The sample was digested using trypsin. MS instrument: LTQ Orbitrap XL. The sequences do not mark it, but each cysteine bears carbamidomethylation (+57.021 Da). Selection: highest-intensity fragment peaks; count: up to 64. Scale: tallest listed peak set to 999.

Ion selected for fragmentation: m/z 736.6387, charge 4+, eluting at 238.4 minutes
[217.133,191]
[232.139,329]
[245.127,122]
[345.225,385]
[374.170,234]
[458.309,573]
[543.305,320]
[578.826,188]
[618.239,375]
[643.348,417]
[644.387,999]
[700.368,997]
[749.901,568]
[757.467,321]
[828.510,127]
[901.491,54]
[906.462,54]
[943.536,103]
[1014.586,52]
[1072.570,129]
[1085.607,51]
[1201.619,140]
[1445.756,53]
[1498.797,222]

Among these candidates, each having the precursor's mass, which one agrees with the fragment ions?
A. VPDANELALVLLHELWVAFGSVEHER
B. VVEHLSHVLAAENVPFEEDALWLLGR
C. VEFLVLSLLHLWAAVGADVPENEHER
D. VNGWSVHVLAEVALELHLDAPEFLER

B, sequence VVEHLSHVLAAENVPFEEDALWLLGR.

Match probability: 95%
Peak labels: y5 644.387; b13 2+ 700.368; y4 458.309; b14 2+ 749.901; b12 2+ 643.348; y3 345.225; internal PFEED 618.239; y2 232.139; y6 757.467; b10 2+ 543.305; internal PFE 374.170; b14 1498.797; internal PF-CO 217.133; b11 2+ 578.826; y10 1201.619; y9 1072.570; y7 828.510; internal PF 245.127; y8 943.536; b8 901.491; y12 1445.756; b9 1014.586; b10 1085.607